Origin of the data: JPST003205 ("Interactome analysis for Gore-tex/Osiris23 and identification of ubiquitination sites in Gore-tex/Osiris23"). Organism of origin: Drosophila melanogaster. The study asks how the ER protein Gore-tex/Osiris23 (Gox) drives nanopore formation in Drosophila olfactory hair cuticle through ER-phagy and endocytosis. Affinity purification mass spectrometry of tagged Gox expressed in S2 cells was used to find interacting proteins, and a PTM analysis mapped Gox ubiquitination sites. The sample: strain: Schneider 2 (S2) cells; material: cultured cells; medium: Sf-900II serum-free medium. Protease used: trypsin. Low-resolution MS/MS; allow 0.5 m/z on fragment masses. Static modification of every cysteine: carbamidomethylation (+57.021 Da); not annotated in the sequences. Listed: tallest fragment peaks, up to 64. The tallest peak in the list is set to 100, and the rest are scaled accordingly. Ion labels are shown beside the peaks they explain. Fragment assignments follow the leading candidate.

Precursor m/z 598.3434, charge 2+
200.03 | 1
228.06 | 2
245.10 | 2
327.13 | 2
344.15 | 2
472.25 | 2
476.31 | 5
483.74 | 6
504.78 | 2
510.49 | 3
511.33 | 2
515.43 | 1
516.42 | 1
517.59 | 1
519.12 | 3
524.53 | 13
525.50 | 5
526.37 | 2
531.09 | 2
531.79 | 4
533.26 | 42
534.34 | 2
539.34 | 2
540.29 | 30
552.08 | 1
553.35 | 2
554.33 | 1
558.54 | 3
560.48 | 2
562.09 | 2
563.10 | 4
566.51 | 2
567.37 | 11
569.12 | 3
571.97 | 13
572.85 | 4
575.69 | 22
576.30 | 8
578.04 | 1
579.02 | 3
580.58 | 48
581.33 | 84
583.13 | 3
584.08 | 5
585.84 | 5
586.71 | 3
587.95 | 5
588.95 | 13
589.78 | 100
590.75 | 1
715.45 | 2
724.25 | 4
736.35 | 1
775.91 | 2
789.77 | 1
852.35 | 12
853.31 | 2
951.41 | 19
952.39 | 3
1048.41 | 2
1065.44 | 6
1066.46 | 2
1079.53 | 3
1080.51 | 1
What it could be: unassigned